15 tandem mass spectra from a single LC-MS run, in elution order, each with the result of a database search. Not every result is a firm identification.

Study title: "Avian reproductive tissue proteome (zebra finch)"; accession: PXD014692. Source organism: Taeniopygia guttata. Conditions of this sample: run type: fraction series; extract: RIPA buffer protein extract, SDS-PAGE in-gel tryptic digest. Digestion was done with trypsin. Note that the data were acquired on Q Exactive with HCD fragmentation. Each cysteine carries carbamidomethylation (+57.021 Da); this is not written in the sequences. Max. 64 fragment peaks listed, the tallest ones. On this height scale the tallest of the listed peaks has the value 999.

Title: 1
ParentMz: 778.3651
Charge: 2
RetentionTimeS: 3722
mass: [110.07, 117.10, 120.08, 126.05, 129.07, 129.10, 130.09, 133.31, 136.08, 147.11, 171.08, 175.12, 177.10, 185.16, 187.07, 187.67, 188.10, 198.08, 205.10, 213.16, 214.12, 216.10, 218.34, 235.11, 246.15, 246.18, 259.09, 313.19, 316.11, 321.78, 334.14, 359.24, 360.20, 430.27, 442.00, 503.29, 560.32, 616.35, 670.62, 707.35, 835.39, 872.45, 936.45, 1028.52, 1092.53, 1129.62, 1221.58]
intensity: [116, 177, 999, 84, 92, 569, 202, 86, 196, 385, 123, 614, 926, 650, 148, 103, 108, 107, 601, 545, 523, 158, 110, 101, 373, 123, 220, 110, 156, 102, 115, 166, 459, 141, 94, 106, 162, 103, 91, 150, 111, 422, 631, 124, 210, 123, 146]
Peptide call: GFEEGVTQM(ox)SLGQR via the M+1 peak
Confidence: almost certain, 99%
Monoisotopic mass: 1553.7144 Da; From protein: peptidylprolyl isomerase (FKBP1B, H0ZSI4); Protein's organism: Taeniopygia guttata; Measured neutral mass: 1554.716 Da (M+1 peak)
Assigned peaks:
120.08 imm F
175.12 y(1)
177.10 a(2)
187.07 internal-EG
205.10 b(2)
259.09 internal-EE
316.11 internal-EEG
334.14 b(3)
360.20 y(3)
560.32 y(5)
707.35 y(6)
936.45 y(8)
1092.53 y(10)
1221.58 y(11)

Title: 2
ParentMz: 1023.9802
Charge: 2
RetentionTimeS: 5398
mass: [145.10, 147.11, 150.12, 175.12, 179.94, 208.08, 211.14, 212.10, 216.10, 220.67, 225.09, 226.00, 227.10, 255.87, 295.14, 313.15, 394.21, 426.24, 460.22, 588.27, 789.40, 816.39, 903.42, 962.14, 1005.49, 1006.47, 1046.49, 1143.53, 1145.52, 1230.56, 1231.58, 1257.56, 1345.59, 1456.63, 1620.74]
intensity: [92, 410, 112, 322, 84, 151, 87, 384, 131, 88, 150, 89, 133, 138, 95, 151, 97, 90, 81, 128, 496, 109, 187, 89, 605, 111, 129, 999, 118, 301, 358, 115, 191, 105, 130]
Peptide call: IPSQFQDSPPCPTDESIK via the M+1 peak
Confidence: highly likely, 90%
Monoisotopic mass: 2044.9412 Da; From protein: Heme-binding protein 1 (HEBP1, A0A674HK34); Protein's organism: Taeniopygia guttata; Measured neutral mass: 2045.946 Da (M+1 peak)
Assigned peaks:
147.11 y(1)
211.14 b(2)
216.10 internal-SQ
295.14 internal-PSQ-H2O
313.15 internal-PSQ
426.24 b(4)
460.22 internal-PSQF
789.40 y(7)
816.39 b(7)
903.42 b(8)
1046.49 y(9)
1143.53 y(10)
1230.56 y(11)
1257.56 b(11)
1345.59 y(12)
1456.63 y(13)-NH3
1620.74 y(14)

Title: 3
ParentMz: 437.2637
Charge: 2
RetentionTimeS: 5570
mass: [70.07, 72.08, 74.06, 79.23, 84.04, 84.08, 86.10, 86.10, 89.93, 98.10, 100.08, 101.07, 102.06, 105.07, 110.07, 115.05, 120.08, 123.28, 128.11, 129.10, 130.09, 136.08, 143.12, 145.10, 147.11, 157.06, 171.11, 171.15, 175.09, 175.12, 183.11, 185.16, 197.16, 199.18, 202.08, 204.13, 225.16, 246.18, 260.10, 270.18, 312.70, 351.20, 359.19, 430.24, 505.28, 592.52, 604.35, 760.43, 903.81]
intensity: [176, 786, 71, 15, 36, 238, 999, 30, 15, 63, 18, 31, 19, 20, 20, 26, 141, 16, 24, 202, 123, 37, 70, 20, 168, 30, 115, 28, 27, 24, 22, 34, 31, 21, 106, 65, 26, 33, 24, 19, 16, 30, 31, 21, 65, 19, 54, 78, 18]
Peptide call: LGVVGW(ox)VK
Confidence: more likely than not, 75%
Measured neutral mass: 872.513 Da
Assigned peaks:
72.08 imm V
84.08 imm K-NH3
86.10 imm L/I
129.10 y(1)-H2O
130.09 y(1)-NH3
143.12 a(2)
147.11 y(1)
171.11 b(2)
246.18 y(2)
260.10 internal-GW(ox)
270.18 b(3)
430.24 y(3)-H2O
505.28 y(4)
604.35 y(5)
760.43 y(7)

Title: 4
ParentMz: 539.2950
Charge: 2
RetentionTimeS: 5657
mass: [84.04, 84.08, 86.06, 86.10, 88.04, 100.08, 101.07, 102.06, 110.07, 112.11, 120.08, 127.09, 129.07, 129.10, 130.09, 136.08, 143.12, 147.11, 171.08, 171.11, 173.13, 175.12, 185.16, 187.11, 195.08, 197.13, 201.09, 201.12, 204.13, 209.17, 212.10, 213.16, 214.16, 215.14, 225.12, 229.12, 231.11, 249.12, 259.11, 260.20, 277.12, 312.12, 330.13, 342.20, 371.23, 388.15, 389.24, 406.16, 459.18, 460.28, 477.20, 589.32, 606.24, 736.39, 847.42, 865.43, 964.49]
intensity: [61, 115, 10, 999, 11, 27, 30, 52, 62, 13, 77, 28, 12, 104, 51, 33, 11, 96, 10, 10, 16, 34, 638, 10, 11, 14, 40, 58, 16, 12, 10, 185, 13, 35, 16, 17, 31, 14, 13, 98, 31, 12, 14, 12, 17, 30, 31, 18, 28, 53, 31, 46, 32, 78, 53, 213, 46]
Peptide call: LVEFEAELK
Confidence: almost certain, 99%
Monoisotopic mass: 1076.5754 Da; Mass error: +0.1 ppm; From protein: Putative thioredoxin (B5G118); Protein's organism: Taeniopygia guttata; Measured neutral mass: 1076.575 Da
Assigned peaks:
84.04 imm E-H2O
84.08 imm K-NH3
86.10 imm L/I
102.06 imm E
120.08 imm F
129.10 y(1)-H2O
130.09 y(1)-NH3
147.11 y(1)
185.16 a(2)
201.09 internal-EA
201.12 internal-VE-CO
213.16 b(2)
229.12 internal-VE
249.12 internal-EF-CO
259.11 internal-EF-H2O
260.20 y(2)
277.12 internal-EF
312.12 internal-EAE-H2O
330.13 internal-EAE
342.20 b(3)
371.23 y(3)-H2O
388.15 internal-EFE-H2O
389.24 y(3)
406.16 internal-EFE
460.28 y(4)
477.20 internal-EFEA
589.32 y(5)
736.39 y(6)
847.42 y(7)-H2O
865.43 y(7)
964.49 y(8)

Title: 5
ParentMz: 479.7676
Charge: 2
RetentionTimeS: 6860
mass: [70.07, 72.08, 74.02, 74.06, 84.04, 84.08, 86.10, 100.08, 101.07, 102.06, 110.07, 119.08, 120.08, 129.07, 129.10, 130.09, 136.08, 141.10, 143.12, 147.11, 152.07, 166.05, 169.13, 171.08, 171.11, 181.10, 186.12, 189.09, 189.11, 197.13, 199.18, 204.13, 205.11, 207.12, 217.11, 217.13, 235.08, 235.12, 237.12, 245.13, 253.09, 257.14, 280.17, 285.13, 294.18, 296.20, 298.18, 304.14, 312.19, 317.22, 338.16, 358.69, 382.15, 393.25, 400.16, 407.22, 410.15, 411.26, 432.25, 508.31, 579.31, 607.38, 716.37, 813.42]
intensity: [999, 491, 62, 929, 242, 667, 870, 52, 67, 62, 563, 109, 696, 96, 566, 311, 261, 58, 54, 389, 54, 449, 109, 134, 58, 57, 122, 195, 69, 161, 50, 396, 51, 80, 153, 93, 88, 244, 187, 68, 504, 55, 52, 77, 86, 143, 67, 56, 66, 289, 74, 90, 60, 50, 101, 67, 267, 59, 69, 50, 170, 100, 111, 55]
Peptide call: VPTLPVVSM(ox)
Confidence: almost certain, 99%
Monoisotopic mass: 957.5205 Da; Mass error: +0.1 ppm; From protein: Cathepsin D (CTSD, A0A674HIU5); Protein's organism: Taeniopygia guttata; Measured neutral mass: 957.521 Da
Assigned peaks:
70.07 imm P
72.08 imm V
74.06 imm T
86.10 imm L/I
102.06 y(1)-CH4SO
166.05 y(1)
169.13 a(2)
189.09 y(2)-CH4SO
197.13 b(2)
235.08 y(2)-H2O
253.09 y(2)
280.17 b(3)-H2O
294.18 internal-PTL-H2O
296.20 internal-PVV
298.18 b(3)
312.19 internal-PTL
393.25 b(4)-H2O
411.26 b(4)
508.31 b(5)
607.38 b(6)

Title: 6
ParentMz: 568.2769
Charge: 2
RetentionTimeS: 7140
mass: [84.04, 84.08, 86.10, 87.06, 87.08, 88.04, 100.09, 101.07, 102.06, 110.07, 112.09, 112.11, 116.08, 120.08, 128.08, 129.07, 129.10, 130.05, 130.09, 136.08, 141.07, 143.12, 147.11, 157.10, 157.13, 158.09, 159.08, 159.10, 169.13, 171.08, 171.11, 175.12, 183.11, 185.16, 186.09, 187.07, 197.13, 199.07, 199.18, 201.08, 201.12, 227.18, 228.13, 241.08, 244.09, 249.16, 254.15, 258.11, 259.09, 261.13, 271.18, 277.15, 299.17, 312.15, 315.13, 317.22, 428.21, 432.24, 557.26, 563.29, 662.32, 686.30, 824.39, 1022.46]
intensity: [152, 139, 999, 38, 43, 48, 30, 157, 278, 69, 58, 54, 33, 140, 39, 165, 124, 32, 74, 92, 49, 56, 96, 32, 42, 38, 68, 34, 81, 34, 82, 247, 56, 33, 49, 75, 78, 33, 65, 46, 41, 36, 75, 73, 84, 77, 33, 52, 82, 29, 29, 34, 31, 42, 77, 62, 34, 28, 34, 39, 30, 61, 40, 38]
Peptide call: (+26)-IGDNFMDGLK
Confidence: about even, 60%
Measured neutral mass: 1134.539 Da
Assigned peaks:
84.08 imm K-NH3
86.10 imm L/I
87.06 imm N
88.04 imm D
112.11 a(1)
120.08 imm F
129.10 y(1)-H2O
130.09 y(1)-NH3
147.11 y(1)
169.13 a(2)
197.13 b(2)
312.15 b(3)
317.22 y(3)
432.24 y(4)
563.29 y(5)
686.30 b(6)-H2O
824.39 y(7)

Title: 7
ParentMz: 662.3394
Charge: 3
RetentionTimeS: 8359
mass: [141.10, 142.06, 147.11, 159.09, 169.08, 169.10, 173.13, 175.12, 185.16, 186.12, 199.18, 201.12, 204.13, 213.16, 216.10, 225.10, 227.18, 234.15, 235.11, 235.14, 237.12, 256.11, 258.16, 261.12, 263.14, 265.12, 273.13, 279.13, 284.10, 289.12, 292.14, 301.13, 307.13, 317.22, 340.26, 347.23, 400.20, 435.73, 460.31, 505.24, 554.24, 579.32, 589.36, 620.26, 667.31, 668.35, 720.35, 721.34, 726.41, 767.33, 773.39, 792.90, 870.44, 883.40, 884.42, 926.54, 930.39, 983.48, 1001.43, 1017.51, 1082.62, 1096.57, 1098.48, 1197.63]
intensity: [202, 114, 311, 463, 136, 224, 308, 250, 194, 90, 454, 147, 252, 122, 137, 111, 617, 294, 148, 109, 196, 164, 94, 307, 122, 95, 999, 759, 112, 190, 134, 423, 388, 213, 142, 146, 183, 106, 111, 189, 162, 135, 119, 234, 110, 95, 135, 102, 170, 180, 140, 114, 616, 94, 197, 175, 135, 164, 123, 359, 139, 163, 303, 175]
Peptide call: NWVYSHDGVSLHELLSK via the M+1 peak
Confidence: almost certain, 99%
Monoisotopic mass: 1982.9850 Da; From protein: Frataxin, mitochondrial (FXN, A0A674G807); Protein's organism: Taeniopygia guttata; Measured neutral mass: 1983.996 Da (M+1 peak)
Assigned peaks:
147.11 y(1)
159.09 imm W
234.15 y(2)
273.13 a(2)
284.10 b(2)-NH3
301.13 b(2)
347.23 y(3)
400.20 b(3)
460.31 y(4)
589.36 y(5)
726.41 y(6)
792.90 y(14)++
926.54 y(8)
1082.62 y(10)
1197.63 y(11)

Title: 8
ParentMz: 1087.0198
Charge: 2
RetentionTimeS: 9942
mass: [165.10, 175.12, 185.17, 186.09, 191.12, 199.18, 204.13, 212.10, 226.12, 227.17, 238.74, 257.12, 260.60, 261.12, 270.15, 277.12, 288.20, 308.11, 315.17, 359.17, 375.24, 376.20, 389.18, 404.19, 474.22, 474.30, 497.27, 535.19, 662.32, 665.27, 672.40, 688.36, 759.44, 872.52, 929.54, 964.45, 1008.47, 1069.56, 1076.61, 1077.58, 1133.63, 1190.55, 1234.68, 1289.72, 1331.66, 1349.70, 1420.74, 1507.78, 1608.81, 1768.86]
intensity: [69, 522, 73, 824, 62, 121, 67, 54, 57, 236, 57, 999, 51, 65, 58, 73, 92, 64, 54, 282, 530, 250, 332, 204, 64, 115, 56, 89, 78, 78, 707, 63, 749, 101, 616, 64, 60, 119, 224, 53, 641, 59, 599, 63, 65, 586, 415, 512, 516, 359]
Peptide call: ANAFCTSADTGFGLSPTVSLR via the M+1 peak
Confidence: almost certain, 99%
Monoisotopic mass: 2171.0317 Da; Measured neutral mass: 2172.025 Da (M+1 peak)
Assigned peaks:
175.12 y(1)
186.09 b(2)
257.12 b(3)
288.20 y(2)
308.11 internal-FC
375.24 y(3)
376.20 a(4)
404.19 b(4)
474.30 y(4)
665.27 b(6)
672.40 y(6)
759.44 y(7)
872.52 y(8)
929.54 y(9)
1076.61 y(10)
1133.63 y(11)
1234.68 y(12)
1349.70 y(13)
1420.74 y(14)
1507.78 y(15)
1608.81 y(16)
1768.86 y(17)

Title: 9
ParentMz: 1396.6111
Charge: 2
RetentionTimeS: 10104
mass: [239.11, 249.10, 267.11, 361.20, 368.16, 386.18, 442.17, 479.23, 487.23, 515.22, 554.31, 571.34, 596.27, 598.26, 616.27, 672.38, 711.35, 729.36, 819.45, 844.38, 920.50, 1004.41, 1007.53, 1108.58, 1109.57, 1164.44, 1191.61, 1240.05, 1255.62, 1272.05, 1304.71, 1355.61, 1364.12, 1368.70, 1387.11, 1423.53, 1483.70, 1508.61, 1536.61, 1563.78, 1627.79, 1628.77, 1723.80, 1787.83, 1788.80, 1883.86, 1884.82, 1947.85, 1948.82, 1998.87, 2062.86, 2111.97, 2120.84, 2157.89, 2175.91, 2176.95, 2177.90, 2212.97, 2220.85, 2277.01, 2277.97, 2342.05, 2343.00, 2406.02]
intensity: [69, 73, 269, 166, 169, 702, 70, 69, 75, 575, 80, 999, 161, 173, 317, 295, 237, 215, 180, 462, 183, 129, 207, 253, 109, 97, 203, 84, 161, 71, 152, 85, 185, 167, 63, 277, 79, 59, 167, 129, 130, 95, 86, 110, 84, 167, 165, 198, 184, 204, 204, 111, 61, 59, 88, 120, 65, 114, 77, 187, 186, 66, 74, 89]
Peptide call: TFHETLDCCGSDIM(ox)TSTFTPLWR via the M+1 peak
Confidence: almost certain, 99%
Monoisotopic mass: 2790.2088 Da; From protein: CD81 molecule (CD81, H0ZG52); Protein's organism: Taeniopygia guttata; Measured neutral mass: 2791.208 Da (M+1 peak)
Assigned peaks:
239.11 internal-HE-CO
249.10 internal-HE-H2O
267.11 internal-HE
361.20 y(2)
386.18 b(3)
487.23 a(4)
515.22 b(4)
554.31 y(4)-NH3
571.34 y(4)
598.26 b(5)-H2O
616.27 b(5)
672.38 y(5)
711.35 b(6)-H2O
729.36 b(6)
819.45 y(6)
844.38 b(7)
920.50 y(7)
1004.41 b(8)
1007.53 y(8)
1108.58 y(9)
1164.44 b(9)
1191.61 y(10)-CH4SO
1240.05 y(21)-CH4SO++
1255.62 y(10)
1272.05 y(21)++
1364.12 p-CH4SO++
1368.70 y(11)
1387.11 p-H2O++
1423.53 b(12)
1508.61 a(13)
1536.61 b(13)
1563.78 y(14)-CH4SO
1627.79 y(14)
1787.83 y(15)
1947.85 y(16)
1998.87 y(17)-CH4SO
2062.86 y(17)
2277.01 y(19)
2342.05 y(20)-CH4SO
2406.02 y(20)

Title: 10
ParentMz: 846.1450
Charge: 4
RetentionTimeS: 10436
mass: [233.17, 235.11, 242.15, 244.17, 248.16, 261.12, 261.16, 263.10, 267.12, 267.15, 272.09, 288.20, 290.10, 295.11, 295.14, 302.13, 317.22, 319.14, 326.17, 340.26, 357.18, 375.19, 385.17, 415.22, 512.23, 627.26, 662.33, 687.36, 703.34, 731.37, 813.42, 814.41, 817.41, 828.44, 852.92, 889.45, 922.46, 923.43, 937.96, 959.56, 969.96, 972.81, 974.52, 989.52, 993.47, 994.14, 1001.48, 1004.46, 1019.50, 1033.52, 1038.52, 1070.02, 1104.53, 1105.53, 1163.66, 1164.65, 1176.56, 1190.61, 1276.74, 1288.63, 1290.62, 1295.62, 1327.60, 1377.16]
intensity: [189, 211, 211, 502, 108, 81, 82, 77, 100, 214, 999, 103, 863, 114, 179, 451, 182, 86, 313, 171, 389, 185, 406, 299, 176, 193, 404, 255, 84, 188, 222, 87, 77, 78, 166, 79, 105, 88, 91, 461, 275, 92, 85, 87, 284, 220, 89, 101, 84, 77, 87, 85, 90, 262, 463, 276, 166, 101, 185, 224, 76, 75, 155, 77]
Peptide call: SDSIPEVGEDAAATVSM(ox)AETLSEEERDELRK via the M+1 peak
Confidence: highly likely, 90%
Monoisotopic mass: 3379.5573 Da; From protein: Tumor protein D52 (H0ZN26); Protein's organism: Taeniopygia guttata; Measured neutral mass: 3380.551 Da (M+1 peak)
Assigned peaks:
272.09 b(3)-H2O
290.10 b(3)
302.13 internal-AET
326.17 internal-PEV
385.17 b(4)-H2O
415.22 internal-AETL
512.23 internal-PEVGE
627.26 internal-PEVGED
817.41 y(13)++
852.92 y(14)++
937.96 y(16)-CH4SO++
969.96 y(16)++
993.47 y(27)+++
1019.50 y(17)++
1070.02 y(18)++
1105.53 y(19)++
1176.56 y(21)++
1290.62 y(10)

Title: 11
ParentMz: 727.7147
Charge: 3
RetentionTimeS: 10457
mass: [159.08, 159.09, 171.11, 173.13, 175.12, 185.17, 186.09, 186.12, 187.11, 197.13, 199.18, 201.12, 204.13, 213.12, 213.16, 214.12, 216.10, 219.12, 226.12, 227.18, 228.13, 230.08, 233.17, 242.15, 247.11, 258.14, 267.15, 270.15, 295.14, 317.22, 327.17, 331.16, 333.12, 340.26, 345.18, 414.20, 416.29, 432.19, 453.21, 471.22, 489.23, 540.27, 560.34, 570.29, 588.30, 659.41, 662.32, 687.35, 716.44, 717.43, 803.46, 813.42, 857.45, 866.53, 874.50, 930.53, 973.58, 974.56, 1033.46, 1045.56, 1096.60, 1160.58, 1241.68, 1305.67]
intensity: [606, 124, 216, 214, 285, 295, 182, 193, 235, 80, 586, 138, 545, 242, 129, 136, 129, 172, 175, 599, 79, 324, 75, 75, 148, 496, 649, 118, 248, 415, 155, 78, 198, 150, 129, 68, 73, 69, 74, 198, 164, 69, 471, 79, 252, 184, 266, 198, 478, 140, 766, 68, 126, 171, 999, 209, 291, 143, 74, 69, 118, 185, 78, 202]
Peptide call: SAVSSGVSTVGQM(ox)VASGVGSVLGK via the M+1 peak
Confidence: almost certain, 99%
Monoisotopic mass: 2179.1154 Da; From protein: Perilipin 4 (LOC115490839, A0A674HUC0); Protein's organism: Taeniopygia guttata; Measured neutral mass: 2180.122 Da (M+1 peak)
Assigned peaks:
159.08 b(2)
171.11 internal-AV
173.13 internal-TV-CO
185.17 internal-VL-CO
186.09 internal-GQ
186.12 y(2)-H2O
187.11 y(2)-NH3
201.12 internal-TV
204.13 y(2)
213.16 internal-VL
214.12 internal-GVG
216.10 internal-ASG
258.14 b(3)
317.22 y(3)
327.17 b(4)-H2O
331.16 internal-VSSG
333.12 internal-GQM(ox)
345.18 b(4)
414.20 b(5)-H2O
416.29 y(4)
432.19 internal-VGQM(ox)
471.22 b(6)-H2O
489.23 b(6)
560.34 y(6)
570.29 b(7)-H2O
588.30 b(7)
659.41 y(7)
716.44 y(8)
803.46 y(9)
857.45 b(10)-H2O
874.50 y(10)
973.58 y(11)
1305.67 y(14)

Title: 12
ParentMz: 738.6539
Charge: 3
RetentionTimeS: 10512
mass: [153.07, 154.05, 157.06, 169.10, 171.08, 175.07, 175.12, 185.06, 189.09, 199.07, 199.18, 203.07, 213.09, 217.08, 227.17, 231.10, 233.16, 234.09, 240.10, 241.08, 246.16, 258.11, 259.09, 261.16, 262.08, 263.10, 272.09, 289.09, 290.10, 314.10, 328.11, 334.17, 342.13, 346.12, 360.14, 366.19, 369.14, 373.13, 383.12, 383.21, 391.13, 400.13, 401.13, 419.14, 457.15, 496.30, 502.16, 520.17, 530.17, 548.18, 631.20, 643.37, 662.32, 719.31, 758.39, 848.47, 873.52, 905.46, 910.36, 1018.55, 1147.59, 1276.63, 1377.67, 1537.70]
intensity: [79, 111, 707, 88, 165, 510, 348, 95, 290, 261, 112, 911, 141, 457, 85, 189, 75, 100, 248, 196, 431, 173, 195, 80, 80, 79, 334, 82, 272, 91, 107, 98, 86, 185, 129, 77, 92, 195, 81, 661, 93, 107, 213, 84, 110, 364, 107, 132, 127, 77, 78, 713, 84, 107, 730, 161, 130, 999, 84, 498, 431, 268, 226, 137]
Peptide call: SDSEEQCTEELFDFLHAR via the M+1 peak
Confidence: almost certain, 99%
Monoisotopic mass: 2211.9379 Da; From protein: Cytochrome b-c1 complex subunit 6 (B5G1C9); Protein's organism: Taeniopygia guttata; Measured neutral mass: 2212.940 Da (M+1 peak)
Assigned peaks:
175.07 a(2)
175.12 y(1)
185.06 b(2)-H2O
189.09 internal-SE-CO
199.07 internal-SE-H2O
203.07 b(2)
213.09 internal-TE-H2O
217.08 internal-SE
231.10 internal-TE
233.16 internal-LF-CO
234.09 internal-CT-CO
240.10 internal-EQ-H2O
241.08 internal-EE-H2O
246.16 y(2)
258.11 internal-EQ
259.09 internal-EE
261.16 internal-LF
262.08 internal-CT
263.10 internal-FD
272.09 b(3)-H2O
289.09 internal-QC
290.10 b(3)
328.11 internal-SEE-H2O
342.13 internal-TEE-H2O
346.12 internal-SEE
360.14 internal-TEE
366.19 y(3)-NH3
383.21 y(3)
401.13 b(4)-H2O
419.14 b(4)
496.30 y(4)
520.17 internal-CTEE
530.17 b(5)-H2O
548.18 b(5)
643.37 y(5)
758.39 y(6)
905.46 y(7)
1018.55 y(8)
1147.59 y(9)
1276.63 y(10)
1377.67 y(11)
1537.70 y(12)

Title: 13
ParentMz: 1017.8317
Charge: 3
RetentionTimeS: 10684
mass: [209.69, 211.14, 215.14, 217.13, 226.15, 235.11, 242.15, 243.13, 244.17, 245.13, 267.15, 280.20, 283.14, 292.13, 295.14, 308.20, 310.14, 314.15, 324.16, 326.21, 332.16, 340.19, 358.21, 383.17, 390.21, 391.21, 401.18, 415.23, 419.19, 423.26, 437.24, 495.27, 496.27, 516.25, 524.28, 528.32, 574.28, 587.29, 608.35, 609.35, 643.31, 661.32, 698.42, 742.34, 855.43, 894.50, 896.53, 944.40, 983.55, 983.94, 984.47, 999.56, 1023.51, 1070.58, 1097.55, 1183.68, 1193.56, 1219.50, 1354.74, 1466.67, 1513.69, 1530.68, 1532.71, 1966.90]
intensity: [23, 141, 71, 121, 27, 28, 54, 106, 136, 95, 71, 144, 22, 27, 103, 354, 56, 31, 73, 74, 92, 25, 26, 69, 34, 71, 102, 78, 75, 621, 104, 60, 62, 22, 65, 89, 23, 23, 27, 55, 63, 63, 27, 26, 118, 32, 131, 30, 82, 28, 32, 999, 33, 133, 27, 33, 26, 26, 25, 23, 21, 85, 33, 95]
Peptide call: IEPFSSPPELPDVM(ox)KPQDSTGAATDPPLP via the M+2 peak
Confidence: more likely than not, 80%
Measured neutral mass: 3050.473 Da (M+2 peak)
Assigned peaks:
211.14 y(2)-H2O
215.14 a(2)
243.13 b(2)
308.20 y(3)-H2O
310.14 internal-DPP
314.15 internal-PFS-H2O
324.16 internal-PPE
326.21 y(3)
332.16 internal-PFS
340.19 b(3)
419.19 internal-PFSS
423.26 y(4)
437.24 internal-PPEL
516.25 internal-PFSSP
574.28 b(5)
587.29 internal-PDVM(ox)K
643.31 b(6)-H2O
661.32 b(6)
855.43 b(8)
984.47 b(9)
1097.55 b(10)

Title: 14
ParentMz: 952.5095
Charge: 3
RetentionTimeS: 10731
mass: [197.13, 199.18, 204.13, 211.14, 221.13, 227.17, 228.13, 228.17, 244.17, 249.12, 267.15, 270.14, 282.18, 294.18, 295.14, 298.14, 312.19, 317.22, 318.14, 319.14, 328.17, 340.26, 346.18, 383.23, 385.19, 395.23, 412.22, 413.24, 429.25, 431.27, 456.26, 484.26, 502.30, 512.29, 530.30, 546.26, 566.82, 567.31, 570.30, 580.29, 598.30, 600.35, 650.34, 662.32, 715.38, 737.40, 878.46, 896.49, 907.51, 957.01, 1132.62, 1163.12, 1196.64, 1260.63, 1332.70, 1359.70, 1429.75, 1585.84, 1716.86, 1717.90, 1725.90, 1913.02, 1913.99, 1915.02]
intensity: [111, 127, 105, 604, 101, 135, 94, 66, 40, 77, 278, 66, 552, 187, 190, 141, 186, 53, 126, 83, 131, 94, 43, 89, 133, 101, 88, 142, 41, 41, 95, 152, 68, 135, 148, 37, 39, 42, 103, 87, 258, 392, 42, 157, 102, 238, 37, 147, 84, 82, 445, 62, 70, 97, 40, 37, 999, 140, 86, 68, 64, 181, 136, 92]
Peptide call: FTPLAPITTPVMGVPAEPQGIHPQLSR via the M+1 peak
Confidence: highly likely, 90%
Monoisotopic mass: 2853.5211 Da; From protein: Protein transport protein Sec31A (SEC31B, H0ZBD3); Protein's organism: Taeniopygia guttata; Measured neutral mass: 2854.507 Da (M+1 peak)
Assigned peaks:
221.13 a(2)
249.12 b(2)
282.18 internal-PLA
294.18 internal-TPL-H2O
298.14 internal-PAE
312.19 internal-TPL
328.17 b(3)-H2O
346.18 b(3)
383.23 internal-TPLA
385.19 internal-PVMG
413.24 internal-PITT
484.26 internal-PVMGV
502.30 a(5)
512.29 b(5)-H2O
530.30 b(5)
566.82 y(10)++
600.35 y(5)
715.38 y(13)++
737.40 y(6)
907.51 y(8)
957.01 y(18)++
1132.62 y(10)
1163.12 y(22)++
1332.70 y(12)
1429.75 y(13)
1585.84 y(15)
1716.86 y(16)
1913.02 y(18)

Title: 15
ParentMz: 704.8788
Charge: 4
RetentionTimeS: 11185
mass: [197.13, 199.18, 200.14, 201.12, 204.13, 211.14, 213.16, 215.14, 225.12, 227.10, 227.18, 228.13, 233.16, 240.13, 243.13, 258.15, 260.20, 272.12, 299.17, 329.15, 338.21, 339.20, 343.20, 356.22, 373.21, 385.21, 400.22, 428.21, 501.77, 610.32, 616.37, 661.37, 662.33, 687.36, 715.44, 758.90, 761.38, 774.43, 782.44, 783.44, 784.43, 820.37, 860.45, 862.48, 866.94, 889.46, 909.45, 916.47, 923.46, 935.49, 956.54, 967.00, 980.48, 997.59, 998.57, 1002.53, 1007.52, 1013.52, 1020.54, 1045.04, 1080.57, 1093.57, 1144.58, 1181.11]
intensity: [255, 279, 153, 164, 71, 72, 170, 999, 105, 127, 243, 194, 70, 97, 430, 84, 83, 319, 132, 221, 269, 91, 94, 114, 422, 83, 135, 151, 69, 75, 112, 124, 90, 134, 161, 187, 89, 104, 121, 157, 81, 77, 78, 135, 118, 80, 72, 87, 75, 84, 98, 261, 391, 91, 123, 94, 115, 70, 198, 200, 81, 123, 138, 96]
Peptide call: EILVGDVGVTVTDPFKHFVQM(ox)LPEK via the M+2 peak
Confidence: almost certain, 99%
Monoisotopic mass: 2813.4674 Da; From protein: Destrin, actin depolymerizing factor (DSTN, B5G1W5); Protein's organism: Taeniopygia guttata; Measured neutral mass: 2815.486 Da (M+2 peak)
Assigned peaks:
215.14 a(2)
225.12 b(2)-H2O
243.13 b(2)
258.15 y(2)-H2O
272.12 internal-VGD
329.15 internal-GDVG
338.21 b(3)-H2O
356.22 b(3)
373.21 y(3)
385.21 internal-LVGD
758.90 y(12)++
761.38 y(6)
860.45 y(7)
866.94 y(14)++
916.47 y(15)++
967.00 y(16)++
1007.52 y(8)
1045.04 y(18)++
1144.58 y(9)